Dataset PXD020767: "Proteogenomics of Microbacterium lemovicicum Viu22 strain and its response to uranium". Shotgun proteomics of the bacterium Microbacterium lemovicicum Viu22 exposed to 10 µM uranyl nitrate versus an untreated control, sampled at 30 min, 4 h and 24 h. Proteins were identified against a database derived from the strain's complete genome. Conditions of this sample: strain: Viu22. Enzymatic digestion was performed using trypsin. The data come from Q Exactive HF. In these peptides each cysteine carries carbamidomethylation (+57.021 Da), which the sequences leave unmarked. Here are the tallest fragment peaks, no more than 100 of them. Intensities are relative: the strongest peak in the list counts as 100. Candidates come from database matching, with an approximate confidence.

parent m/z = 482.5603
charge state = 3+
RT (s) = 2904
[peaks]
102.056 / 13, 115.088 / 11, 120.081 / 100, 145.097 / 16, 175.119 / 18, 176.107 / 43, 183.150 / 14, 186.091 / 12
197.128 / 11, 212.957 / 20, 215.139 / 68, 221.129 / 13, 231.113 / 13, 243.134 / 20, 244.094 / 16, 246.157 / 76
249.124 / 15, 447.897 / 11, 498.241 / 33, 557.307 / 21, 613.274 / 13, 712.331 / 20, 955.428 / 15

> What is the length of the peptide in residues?
13 residues in total.

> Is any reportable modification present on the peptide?
No, none to report.

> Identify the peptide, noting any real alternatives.
LEFTAGDVDHDAR
How sure: 99%

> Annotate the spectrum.
120.081 (Imm-F), 246.157 (y2), 215.139 (a2), 498.241 (y4), 712.331 (y6), 243.134 (b2), 175.119 (y1), 244.094 (int AGD), 955.428 (y9), 249.124 (int FT), 102.056 (Imm-E), 221.129 (int FT-CO), 231.113 (int FT-H2O), 613.274 (y5)

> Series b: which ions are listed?
b2.

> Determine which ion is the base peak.
That's Imm-F at m/z 120.081, in other words the immonium ion of phenylalanine.

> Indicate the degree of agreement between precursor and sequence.
Referenced to the computed m/z of 482.5600, the error is +0.6 ppm.

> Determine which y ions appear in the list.
y1, y2, y4, y5, y6 and y9.